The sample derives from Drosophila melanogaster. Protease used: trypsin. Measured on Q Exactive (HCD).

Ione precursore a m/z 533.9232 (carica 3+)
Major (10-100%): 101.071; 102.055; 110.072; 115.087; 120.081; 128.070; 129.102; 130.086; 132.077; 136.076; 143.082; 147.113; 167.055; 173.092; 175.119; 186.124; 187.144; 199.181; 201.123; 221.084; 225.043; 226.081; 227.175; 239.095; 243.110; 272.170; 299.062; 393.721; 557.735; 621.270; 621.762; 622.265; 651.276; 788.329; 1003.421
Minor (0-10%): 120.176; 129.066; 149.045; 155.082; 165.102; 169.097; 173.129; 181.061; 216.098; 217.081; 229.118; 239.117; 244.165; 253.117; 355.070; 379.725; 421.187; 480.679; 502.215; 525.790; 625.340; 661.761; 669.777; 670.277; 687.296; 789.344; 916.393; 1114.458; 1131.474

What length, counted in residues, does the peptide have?
14 residues long.

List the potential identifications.
1. LINQQSGAHTEMDR (99%)

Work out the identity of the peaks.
{"y1": 175.12, "y3": 421.19, "y5": 651.28, "y6": 788.33, "y8": 916.39, "y9": 1003.42, "y9^2": 502.22, "y10": 1131.47, "y12^2": 687.30, "b2": 227.18, "y10-NH3": 1114.46, "y10-NH3^2": 557.74, "y11-H2O^2": 621.27, "y11-NH3^2": 621.76, "a2": 199.18, "SGA internal": 216.10, "Q immonium": 101.07, "E immonium": 102.06, "H immonium": 110.07, "y11-NH3^2 M+1": 622.27}